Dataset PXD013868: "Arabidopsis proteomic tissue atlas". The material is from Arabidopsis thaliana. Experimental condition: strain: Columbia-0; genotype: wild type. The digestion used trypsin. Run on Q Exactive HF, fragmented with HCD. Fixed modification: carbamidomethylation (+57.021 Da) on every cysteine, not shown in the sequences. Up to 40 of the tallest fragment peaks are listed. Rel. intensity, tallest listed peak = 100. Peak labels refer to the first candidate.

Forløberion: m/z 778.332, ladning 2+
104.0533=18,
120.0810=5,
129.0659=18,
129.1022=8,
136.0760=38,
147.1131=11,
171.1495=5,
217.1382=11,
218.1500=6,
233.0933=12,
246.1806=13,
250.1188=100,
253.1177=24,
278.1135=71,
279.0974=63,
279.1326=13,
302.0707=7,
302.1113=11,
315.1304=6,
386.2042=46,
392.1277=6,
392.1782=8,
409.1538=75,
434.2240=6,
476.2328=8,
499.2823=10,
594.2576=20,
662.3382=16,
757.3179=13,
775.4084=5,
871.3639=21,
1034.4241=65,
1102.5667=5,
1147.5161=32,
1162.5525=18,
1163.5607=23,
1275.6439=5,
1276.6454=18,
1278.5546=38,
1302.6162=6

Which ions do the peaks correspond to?
250.1188 [a2+]; 409.1538 [b3+]; 278.1135 [b2+]; 1034.4241 [y8+]; 136.0760 [Imm-Y]; 1278.5546 [y10+]; 1147.5161 [y9+]; 871.3639 [y7+]; 594.2576 [y5+]; 104.0533 [Imm-M]; 757.3179 [y6+]; 147.1131 [y1+]; 129.1022 [y1-H2O+]; 218.1500 [y2+]; 434.2240 [y4+]; 392.1277 [b3-NH3+]

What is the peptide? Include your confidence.
NYMIYNYCTDAK (confidence 0.99)